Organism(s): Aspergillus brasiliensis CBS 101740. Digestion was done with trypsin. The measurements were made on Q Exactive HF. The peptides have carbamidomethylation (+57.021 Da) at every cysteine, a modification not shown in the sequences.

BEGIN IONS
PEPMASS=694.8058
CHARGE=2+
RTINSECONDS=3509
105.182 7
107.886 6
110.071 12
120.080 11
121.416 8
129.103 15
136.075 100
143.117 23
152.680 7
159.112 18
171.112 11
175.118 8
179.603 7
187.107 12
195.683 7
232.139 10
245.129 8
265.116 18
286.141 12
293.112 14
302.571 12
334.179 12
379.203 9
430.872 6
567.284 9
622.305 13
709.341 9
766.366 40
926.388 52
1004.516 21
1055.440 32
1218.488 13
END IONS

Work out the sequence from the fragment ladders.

The precursor at m/z 694.8058, charge 2+, has a neutral mass of 1387.597 Da.

y-ion ladder, read starting at the C-terminus, from H2O plus a proton (19.018):
y1 175.118: +156.100 = R
y2 232.139: +57.021 = G
y3 379.203: +147.064 = F
y5 622.305: +243.102 = a gap that may be D + K, or D + Q, or E + N, or G + W (this step gives no order)
y6 709.341: +87.036 = S
y7 766.366: +57.025 = G
y8 926.388: +160.022 = C(+57.02)
y9 1055.440: +129.052 = E
y10 1218.488: +163.048 = Y
End of the y ladder to MH+: 170.12 = a gap that may be A + V, or G + L/I (this step gives no order)

b series, read from the N-terminus, starting from a proton (1.007):
b2 171.112: +170.105 = a gap that may be A + V, or G + L/I (this step gives no order)
b3 334.179: +163.067 = Y

Putting the steps together: [170.105 Da]YECGS[243.102 Da]FGR. This is not a full sequence.

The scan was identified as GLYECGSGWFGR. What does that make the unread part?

- GL: calculated 170.106, observed 170.105
- GW: calculated 243.101, observed 243.102
Calculated mass 1387.598 Da; observed 1387.597 Da.

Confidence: 0.99
Fragment annotation:
120.080,imm(F)
136.075,imm(Y)
143.117,a2
171.112,b2
175.118,y1
232.139,y2
265.116,YE-CO internal
293.112,YE internal
334.179,b3
379.203,y3
622.305,y5
709.341,y6
766.366,y7
926.388,y8
1055.440,y9
1218.488,y10